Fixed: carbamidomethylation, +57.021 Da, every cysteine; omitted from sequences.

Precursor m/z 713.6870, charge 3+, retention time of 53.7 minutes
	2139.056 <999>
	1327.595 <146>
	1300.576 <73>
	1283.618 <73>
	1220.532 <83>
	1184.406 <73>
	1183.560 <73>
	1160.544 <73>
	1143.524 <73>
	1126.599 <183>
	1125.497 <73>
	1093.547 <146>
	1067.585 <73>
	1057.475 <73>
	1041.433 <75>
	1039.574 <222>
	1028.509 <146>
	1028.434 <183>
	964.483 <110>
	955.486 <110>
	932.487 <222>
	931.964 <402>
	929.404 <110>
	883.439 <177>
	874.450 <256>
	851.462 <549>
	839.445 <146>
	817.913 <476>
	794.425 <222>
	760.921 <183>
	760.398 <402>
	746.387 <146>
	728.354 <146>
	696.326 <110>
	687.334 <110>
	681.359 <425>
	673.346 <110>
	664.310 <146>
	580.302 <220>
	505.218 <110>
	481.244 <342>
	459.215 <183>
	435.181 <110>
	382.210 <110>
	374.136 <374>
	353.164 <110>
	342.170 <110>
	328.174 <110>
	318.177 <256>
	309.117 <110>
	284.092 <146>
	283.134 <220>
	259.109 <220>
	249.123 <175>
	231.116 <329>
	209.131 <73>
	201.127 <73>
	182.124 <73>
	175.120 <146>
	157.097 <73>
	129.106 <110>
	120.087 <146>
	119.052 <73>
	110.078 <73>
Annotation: 318.177: y3+ +GNK, 481.244: y4+ +Y, 580.302: y5+ +V, 681.359: y6+ +T, 794.425: y7+ +L, 851.462: y8+ +G, 1093.547: y10+ +NQ, 760.398: y14++, 817.913: y15++ +D, 874.450: y16++ +L, 931.964: y17++ +D, 1160.544: b10+, 259.109: b2-H2O+, 374.136: b3-H2O+, 929.404: b8-H2O+, 1143.524: b10-NH3+, 1327.595: b12-H2O+, 664.310: b12-H2O++, 249.123: a2+, 328.174: GNR internal
Match: EFDLDGNRVNQGLTVYGNK 99%
Chemical formula: C92H143N27O32
Calculated mass: 2138.0392 Da
Matched intensity: 45%
Bonds covered: 12 of 18
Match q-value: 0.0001
Observed mass: 2138.039 Da
Order not fixed by the main ion series: E1-F2, G6-V9, G17-K19

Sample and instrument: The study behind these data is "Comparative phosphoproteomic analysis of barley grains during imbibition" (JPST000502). Sample conditions: organism: Hordeum vulgare; strain: Golden Promise; material: embryo; extract: phosphopeptide enrichment (HAMMOC, titania). Digestion was done with trypsin. Analysis was carried out on TripleTOF 5600.